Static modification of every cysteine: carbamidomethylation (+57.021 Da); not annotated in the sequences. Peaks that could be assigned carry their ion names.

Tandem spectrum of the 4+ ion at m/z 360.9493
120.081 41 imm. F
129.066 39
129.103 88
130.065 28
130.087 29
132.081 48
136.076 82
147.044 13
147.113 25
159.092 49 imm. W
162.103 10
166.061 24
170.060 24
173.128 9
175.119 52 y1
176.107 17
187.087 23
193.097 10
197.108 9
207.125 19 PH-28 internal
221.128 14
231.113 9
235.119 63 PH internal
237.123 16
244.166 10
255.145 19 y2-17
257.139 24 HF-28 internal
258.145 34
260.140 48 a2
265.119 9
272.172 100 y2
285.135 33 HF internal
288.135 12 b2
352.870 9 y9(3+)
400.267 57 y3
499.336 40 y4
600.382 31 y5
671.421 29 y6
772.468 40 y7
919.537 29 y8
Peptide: TWPHFTATVKPR (99%)
Modifications: none
Precursor error: +0.5 ppm
Taxon: Homo sapiens
Observed mass: 1439.768 Da
Residues whose order the peaks leave open: T1-W2

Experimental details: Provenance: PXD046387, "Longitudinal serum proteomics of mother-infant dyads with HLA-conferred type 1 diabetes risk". Derived from Homo sapiens. The sample: material: serum; clinical group: HLA-conferred type 1 diabetes risk; time: time of delivery. Digestion of the proteins employed trypsin. Mass spectrometer Q Exactive HF, fragmentation HCD.